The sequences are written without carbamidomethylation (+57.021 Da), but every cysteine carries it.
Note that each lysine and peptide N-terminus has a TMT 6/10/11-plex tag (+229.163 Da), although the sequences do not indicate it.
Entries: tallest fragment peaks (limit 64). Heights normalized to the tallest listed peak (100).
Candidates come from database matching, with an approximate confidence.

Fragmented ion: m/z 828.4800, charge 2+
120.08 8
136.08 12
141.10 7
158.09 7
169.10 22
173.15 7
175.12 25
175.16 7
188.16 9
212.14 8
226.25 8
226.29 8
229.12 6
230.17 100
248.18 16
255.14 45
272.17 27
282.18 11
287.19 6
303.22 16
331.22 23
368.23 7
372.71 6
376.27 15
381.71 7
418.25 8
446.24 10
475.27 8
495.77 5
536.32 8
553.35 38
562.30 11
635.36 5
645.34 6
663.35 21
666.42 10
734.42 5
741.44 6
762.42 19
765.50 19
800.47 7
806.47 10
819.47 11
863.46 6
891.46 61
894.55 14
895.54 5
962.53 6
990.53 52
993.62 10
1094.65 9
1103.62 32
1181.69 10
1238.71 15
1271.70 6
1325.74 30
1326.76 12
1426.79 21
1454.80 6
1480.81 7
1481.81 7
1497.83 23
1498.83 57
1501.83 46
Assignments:
m/z 175.12: y1
m/z 272.17: y2
m/z 553.35: y5
m/z 666.42: y6
m/z 765.50: y7
m/z 894.55: y8
m/z 993.62: y9
m/z 1094.65: y10
m/z 1181.69: y11
m/z 1238.71: y12
m/z 1325.74: y13
m/z 331.22: b1
m/z 418.25: b2
m/z 475.27: b3
m/z 562.30: b4
m/z 663.35: b5
m/z 762.42: b6
m/z 891.46: b7
m/z 990.53: b8
m/z 1103.62: b9
m/z 1271.70: b11
m/z 158.09: y1-NH3
m/z 255.14: y2-NH3
m/z 368.23: y3-NH3
m/z 536.32: y5-NH3
m/z 645.34: b5-H2O
m/z 303.22: a1
m/z 635.36: a5
m/z 734.42: a6
m/z 962.53: a8
m/z 819.47: p-H2O++
m/z 141.10: internal PA-CO
m/z 169.10: internal PA
m/z 229.12: internal VE
m/z 282.18: internal IPA
m/z 230.17: intact tag
ID: TSGSTVEVIPALPR (almost certain)
Modifications: only the fixed ones | Formula: C70[13C]4H127N18[15N]O23 | Monoisotopic mass: 1654.9457 Da | Explained intensity: 67% | Backbone bonds with an ion: 12 of 13 | Protein: Trafficking protein particle complex subunit 9 (TRAPPC9, Q96Q05) | Stretches of unproven order: P10-A11

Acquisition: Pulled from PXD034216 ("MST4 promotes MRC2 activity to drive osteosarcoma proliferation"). The sample was obtained from Homo sapiens. The sample: strain: SaOS-2; material: osteosarcoma cells; tmt mix: MST4 overexpression and empty vector control, three replicates each. Protease used: trypsin. Measured on Orbitrap Fusion (HCD).